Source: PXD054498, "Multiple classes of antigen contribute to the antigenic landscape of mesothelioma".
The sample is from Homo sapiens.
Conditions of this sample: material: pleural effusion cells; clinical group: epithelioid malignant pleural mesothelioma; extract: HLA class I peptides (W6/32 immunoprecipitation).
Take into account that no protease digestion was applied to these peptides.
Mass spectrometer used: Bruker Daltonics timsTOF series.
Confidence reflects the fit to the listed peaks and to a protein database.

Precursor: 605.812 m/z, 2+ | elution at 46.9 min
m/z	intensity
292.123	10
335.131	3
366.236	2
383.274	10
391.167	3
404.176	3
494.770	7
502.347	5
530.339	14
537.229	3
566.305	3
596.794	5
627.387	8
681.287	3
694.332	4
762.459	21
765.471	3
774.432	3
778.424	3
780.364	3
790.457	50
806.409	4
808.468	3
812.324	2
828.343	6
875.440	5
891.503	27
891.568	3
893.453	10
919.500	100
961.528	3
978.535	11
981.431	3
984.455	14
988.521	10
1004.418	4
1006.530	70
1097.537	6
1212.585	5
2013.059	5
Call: ILRFPYESW 99%
Modified residues: none; Molecular formula: C60H83N13O14; Protein: Dual specificity mitogen-activated protein kinase kinase 3 (MAP2K3, P46734); Location: 263-271; Species: Homo sapiens; Observed mass: 1209.609 Da; Residues the ladder does not order: none
Labelled peaks:
| m/z | ion |
|---|---|
| 292.123 | y2 |
| 681.287 | y5 |
| 828.343 | y6 |
| 984.455 | y7 |
| 1097.537 | y8 |
| 383.274 | b3 |
| 530.339 | b4 |
| 627.387 | b5 |
| 790.457 | b6 |
| 919.500 | b7 |
| 1006.530 | b8 |
| 988.521 | b8-H2O |
| 494.770 | b8-H2O^2 |
| 502.347 | a4 |
| 762.459 | a6 |
| 891.503 | a7 |
| 978.535 | a8 |
| 537.229 | FPYE internal |